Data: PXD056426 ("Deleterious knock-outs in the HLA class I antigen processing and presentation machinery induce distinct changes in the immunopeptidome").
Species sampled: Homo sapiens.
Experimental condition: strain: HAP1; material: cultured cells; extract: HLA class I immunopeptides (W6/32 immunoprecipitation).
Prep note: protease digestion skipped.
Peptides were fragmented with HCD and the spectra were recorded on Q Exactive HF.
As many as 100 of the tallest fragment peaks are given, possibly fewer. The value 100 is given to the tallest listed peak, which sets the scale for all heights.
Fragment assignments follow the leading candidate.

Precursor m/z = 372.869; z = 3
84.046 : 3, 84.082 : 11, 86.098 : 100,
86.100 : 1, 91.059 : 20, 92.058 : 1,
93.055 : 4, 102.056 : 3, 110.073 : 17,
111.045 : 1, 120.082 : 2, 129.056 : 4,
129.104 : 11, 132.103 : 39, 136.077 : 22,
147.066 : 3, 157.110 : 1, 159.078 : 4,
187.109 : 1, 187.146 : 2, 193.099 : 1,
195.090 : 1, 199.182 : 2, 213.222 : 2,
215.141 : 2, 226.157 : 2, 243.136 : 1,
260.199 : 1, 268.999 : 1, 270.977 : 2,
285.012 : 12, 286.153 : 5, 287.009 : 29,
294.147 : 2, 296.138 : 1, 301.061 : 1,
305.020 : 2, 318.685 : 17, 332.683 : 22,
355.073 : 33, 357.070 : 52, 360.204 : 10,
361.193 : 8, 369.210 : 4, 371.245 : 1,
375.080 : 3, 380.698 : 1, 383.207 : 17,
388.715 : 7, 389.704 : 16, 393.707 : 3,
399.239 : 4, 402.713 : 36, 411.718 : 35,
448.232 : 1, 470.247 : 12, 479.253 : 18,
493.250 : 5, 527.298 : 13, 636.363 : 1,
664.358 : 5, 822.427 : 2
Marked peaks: 86.098 immonium L/I | 132.103 y1 | 402.713 b8-H2O++ | 411.718 b8++ | 136.077 immonium Y | 332.683 b6++ | 110.073 immonium H | 383.207 b7++ | 527.298 b5 | 664.358 b6 | 286.153 b2 | 493.250 b9++ | 159.078 int(TG) | 399.239 b3 | 84.046 immonium E-H2O | 102.056 immonium E | 822.427 b8 | 215.141 int(EL-CO) | 243.136 int(EL) | 371.245 a3 | 195.090 int(GH) | 296.138 int(GHT) | 636.363 a6
Best hit: RELAGHTGYL
How sure: very strong, 99%
Modified residues: none; Matched intensity: 53%; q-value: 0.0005; Protein's organism: Homo sapiens; Precursor neutral mass: 1115.585 Da; Residues the ladder does not order: R1-E2, A4-G5